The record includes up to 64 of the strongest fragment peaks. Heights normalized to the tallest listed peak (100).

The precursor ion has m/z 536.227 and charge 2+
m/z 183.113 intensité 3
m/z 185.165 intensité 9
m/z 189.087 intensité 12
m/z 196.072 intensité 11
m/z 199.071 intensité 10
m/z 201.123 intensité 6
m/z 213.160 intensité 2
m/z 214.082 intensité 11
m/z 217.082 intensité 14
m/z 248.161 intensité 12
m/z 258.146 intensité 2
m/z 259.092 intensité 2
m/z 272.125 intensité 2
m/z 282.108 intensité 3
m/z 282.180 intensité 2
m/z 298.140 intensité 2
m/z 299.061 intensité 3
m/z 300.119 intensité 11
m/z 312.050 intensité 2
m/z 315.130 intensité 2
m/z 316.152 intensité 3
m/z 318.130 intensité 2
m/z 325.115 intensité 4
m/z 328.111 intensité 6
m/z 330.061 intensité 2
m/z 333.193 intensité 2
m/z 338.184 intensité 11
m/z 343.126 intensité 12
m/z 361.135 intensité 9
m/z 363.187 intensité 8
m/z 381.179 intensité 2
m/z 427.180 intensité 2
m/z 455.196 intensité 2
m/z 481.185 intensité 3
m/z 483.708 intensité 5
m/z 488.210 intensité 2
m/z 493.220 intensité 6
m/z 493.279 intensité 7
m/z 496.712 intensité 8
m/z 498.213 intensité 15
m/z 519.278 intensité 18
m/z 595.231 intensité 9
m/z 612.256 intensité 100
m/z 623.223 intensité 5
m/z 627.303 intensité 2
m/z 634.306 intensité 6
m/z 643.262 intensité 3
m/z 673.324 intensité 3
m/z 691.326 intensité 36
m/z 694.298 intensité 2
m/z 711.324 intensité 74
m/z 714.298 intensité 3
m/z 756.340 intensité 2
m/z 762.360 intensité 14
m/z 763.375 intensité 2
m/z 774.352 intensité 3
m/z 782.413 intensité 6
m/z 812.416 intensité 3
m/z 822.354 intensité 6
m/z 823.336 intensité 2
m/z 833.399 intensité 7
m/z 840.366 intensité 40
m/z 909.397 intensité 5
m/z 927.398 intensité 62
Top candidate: (+43.01)-TSEVNC(+57.02)YR
Confidence in the match: fairly high, 90%
Modifications: carbamylation on the N-terminus and carbamidomethylation on C6 | Bond coverage: 6 of 7 | Neutral mass: 1070.439 Da | Stretches of unproven order: Y7-R8
Ions assigned: 189.087 -> int. SE-CO; 199.071 -> int. SE-H2O; 214.082 -> b2-H2O; 217.082 -> int. SE; 298.140 -> int. SEV-H2O; 316.152 -> int. SEV; 338.184 -> y2; 343.126 -> b3-H2O; 361.135 -> b3; 455.196 -> y7-H2O(2+); 481.185 -> y3-NH3; 498.213 -> y3; 595.231 -> y4-NH3; 612.256 -> y4; 694.298 -> y5-NH3; 711.324 -> y5; 822.354 -> y6-H2O; 823.336 -> y6-NH3; 840.366 -> y6; 927.398 -> y7

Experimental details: Derived from Homo sapiens. The proteins underwent trypsin digestion. Fragmentation = HCD.